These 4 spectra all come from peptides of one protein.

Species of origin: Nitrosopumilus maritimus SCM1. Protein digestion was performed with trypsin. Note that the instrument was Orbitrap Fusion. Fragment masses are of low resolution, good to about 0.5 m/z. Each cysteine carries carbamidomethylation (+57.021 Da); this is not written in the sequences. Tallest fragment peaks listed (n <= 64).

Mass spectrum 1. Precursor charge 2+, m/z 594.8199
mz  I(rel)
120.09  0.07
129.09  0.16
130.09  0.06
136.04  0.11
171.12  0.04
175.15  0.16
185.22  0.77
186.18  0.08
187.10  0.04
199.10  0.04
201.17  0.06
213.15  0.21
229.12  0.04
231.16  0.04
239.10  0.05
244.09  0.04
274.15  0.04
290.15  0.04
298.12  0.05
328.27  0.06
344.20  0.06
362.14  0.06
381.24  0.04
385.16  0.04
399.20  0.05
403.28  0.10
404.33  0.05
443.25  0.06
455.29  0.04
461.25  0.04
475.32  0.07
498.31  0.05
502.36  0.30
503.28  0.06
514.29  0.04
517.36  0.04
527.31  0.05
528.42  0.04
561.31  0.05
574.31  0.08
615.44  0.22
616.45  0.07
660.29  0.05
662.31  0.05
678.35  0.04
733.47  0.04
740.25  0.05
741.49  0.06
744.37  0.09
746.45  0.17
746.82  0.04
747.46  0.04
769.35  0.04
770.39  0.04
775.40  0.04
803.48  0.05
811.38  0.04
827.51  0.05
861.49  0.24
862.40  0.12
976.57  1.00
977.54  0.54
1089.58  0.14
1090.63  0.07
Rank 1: VIDDMIVLDR
Conf.: secure
Assigned peaks: 175.15 [y1]; 185.22 [a2]; 213.15 [b2]; 290.15 [y2]; 328.27 [b3]; 403.28 [y3]; 443.25 [b4]; 502.36 [y4]; 503.28 [y4 isotope]; 574.31 [b5]; 615.44 [y5]; 616.45 [y5 isotope]; 746.45 [y6]; 861.49 [y7]; 862.40 [y7 isotope]; 976.57 [y8]; 977.54 [y8 isotope]; 1089.58 [y9]; 1090.63 [y9 isotope]

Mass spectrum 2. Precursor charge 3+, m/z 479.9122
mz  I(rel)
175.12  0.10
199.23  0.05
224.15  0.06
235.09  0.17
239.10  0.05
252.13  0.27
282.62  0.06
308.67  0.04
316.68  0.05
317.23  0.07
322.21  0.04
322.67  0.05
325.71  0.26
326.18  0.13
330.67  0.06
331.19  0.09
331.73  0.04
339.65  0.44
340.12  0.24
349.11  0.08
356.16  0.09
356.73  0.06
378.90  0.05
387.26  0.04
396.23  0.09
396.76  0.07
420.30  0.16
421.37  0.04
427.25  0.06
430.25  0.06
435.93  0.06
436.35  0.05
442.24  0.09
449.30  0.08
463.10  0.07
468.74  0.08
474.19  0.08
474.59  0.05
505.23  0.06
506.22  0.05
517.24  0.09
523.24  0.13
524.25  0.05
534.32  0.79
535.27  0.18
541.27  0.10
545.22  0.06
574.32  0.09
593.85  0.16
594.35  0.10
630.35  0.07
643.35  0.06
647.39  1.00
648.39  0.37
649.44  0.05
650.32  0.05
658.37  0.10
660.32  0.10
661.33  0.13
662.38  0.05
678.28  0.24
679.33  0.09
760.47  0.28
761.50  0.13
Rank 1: NHTSTHIINASSR
Conf.: secure
Assigned peaks: 175.12 [y1]; 224.15 [a2]; 235.09 [b2-NH3]; 252.13 [b2]; 339.65 [b6++]; 349.11 [y3]; 396.23 [b7++]; 420.30 [y4]; 421.37 [y4 isotope]; 442.24 [y12+++]; 449.30 [y8++]; 474.19 [parent-H2O+++]; 517.24 [y5-NH3]; 523.24 [b5-H2O]; 534.32 [y5]; 535.27 [y5 isotope]; 541.27 [b5]; 593.85 [y11++]; 647.39 [y6]; 648.39 [y6 isotope]; 660.32 [b6-H2O]; 678.28 [b6]; 679.33 [b6 isotope]; 760.47 [y7]; 761.50 [y7 isotope]

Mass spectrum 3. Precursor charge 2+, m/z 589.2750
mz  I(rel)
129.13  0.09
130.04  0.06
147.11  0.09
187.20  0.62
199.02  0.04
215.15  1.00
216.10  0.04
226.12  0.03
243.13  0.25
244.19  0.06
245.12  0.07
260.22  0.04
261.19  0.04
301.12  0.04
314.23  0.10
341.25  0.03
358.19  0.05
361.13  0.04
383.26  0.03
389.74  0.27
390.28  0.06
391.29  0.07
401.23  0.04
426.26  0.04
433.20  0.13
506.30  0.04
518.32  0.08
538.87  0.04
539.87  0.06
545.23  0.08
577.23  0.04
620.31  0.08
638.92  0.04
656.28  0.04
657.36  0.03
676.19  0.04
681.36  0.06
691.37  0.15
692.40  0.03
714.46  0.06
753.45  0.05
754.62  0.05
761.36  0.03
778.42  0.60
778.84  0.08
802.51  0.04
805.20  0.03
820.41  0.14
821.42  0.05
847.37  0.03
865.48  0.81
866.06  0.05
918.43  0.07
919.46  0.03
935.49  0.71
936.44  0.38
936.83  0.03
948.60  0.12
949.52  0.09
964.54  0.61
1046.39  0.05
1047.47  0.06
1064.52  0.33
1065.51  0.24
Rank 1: IEDEANDMIK
Conf.: secure
Assigned peaks: 129.13 [y1-H2O]; 147.11 [y1]; 215.15 [a2]; 243.13 [b2]; 260.22 [y2]; 358.19 [b3]; 391.29 [y3]; 506.30 [y4]; 620.31 [y5]; 691.37 [y6]; 692.40 [y6 isotope]; 820.41 [y7]; 821.42 [y7 isotope]; 935.49 [y8]; 936.44 [y8 isotope]; 1046.39 [y9-H2O]; 1047.47 [y9-NH3]; 1064.52 [y9]; 1065.51 [y9 isotope]

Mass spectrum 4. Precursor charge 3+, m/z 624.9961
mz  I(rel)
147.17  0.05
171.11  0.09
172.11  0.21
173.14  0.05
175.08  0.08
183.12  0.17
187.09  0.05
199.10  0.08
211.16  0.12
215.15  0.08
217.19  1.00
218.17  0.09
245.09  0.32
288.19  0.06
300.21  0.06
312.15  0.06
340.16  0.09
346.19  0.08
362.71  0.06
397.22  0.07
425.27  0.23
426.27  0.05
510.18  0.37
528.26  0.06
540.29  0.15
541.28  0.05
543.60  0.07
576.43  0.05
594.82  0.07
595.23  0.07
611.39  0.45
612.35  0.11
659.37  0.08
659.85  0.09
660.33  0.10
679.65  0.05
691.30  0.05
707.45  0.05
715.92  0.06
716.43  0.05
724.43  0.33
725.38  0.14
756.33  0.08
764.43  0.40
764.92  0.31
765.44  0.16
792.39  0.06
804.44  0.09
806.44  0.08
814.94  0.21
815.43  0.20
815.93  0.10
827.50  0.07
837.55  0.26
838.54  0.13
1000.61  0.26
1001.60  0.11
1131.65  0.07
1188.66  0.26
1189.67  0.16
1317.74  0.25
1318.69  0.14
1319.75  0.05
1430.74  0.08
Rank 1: MITPLEGMYLIADHLR
Conf.: secure
Assigned peaks: 175.08 [y1]; 217.19 [a2]; 245.09 [b2]; 288.19 [y2]; 346.19 [b3]; 362.71 [y6++]; 397.22 [y10+++]; 425.27 [y3]; 426.27 [y3 isotope]; 510.18 [y13+++ or b9-H2O++]; 528.26 [a5]; 540.29 [y4]; 541.28 [y4 isotope]; 594.82 [y10++]; 611.39 [y5]; 612.35 [y5 isotope]; 659.37 [y11++]; 724.43 [y6]; 725.38 [y6 isotope]; 764.43 [y13++]; 814.94 [y14++]; 837.55 [y7]; 838.54 [y7 isotope]; 1000.61 [y8]; 1001.60 [y8 isotope]; 1131.65 [y9]; 1188.66 [y10]; 1189.67 [y10 isotope]; 1317.74 [y11]; 1318.69 [y11 isotope]; 1430.74 [y12]

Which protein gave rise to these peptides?
Alanine--tRNA ligase (alaS, A9A565).

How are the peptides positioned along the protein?
MITPLEGMYLIADHLR (325-340), VIDDMIVLDR (515-524), NHTSTHIINASSR (586-598), IEDEANDMIK (635-644).

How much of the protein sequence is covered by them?
6% of the sequence (49 out of 889 residues).